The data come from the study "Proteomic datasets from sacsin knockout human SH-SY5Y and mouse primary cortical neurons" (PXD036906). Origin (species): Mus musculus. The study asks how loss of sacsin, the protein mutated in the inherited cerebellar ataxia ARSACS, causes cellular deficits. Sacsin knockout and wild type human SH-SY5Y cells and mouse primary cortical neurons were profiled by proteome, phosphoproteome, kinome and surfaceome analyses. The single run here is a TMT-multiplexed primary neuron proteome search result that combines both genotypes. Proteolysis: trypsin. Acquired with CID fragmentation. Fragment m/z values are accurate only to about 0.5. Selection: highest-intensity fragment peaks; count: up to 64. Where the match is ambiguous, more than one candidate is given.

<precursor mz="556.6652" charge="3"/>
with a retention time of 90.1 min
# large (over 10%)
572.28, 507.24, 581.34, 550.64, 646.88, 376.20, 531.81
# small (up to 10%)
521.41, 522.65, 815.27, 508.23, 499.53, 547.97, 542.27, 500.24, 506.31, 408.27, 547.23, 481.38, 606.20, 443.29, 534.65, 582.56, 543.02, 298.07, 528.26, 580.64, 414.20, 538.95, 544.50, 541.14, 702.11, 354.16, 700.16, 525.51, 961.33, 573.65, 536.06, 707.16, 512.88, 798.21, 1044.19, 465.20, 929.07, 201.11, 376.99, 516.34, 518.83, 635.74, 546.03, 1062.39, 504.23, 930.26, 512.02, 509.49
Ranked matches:
* [TMT6plex]-VLNELYTVMK[TMT6plex]	high, 99%
Modified residues: a TMT 6/10/11-plex tag on the N-terminus and a TMT 6/10/11-plex tag on K10 | Mass error: +0.2 ppm | Explained intensity: 75% | Bonds covered: 4 of 9 | Measured neutral mass: 1666.974 Da
Interpreted peaks:
376.20  y1
507.24  y2
606.20  y3
481.38  b6(2+)
531.81  b7(2+)
581.34  b8(2+)
646.88  b9(2+)
572.28  b8-H2O(2+)
414.20  a2
528.26  a3
550.64  parent-H2O(3+)
508.23  y2 13C